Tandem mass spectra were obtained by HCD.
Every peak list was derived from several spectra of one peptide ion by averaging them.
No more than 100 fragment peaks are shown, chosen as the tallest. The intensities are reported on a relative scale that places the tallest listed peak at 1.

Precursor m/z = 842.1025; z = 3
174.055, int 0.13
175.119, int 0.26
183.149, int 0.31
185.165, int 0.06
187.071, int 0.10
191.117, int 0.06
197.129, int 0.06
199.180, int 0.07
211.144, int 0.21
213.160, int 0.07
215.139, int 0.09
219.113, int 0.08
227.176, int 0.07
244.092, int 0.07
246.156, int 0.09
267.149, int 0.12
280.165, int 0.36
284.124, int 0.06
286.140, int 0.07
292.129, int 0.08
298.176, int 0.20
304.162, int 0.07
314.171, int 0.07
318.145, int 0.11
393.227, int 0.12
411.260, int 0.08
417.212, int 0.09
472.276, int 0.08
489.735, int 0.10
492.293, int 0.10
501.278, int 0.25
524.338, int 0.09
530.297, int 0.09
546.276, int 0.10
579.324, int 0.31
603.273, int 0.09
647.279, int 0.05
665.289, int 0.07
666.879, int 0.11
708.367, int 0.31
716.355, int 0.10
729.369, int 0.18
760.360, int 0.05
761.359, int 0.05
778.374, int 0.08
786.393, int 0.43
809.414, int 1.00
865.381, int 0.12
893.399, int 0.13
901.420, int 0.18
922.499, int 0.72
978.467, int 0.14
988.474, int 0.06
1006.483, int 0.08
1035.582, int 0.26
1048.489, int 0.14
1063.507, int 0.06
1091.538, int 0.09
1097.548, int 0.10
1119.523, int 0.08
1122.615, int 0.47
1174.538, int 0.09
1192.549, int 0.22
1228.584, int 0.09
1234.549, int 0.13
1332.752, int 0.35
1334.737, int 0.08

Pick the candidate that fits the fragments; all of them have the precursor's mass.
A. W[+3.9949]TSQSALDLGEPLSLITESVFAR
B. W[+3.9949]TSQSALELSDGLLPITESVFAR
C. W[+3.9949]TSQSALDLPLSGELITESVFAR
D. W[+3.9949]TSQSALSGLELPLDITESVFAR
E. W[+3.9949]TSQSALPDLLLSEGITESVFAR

The answer is A.

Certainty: firm, 99%
Fragment matches:
175.119	y1
183.149	int. PL-CO
187.071	int. GE
191.117	int. FA-CO
197.129	int. IT-H2O
199.180	int. LI-CO
211.144	int. PL
215.139	int. IT
219.113	int. FA
227.176	int. LI
246.156	y2
280.165	int. PLS-H2O
284.124	int. GEP
286.140	int. DLG
292.129	b2
298.176	int. PLS
393.227	y3
411.260	int. PLSL
492.293	y4
524.338	int. PLSLI
579.324	y5
647.279	b6-H2O
665.289	b6
666.879	y12²⁺
708.367	y6
760.360	b7-H2O
778.374	b7
809.414	y7
893.399	b8
922.499	y8
988.474	b9-H2O
1006.483	b9
1035.582	y9
1063.507	b10
1122.615	y10
1174.538	b11-H2O
1192.549	b11
1332.752	y12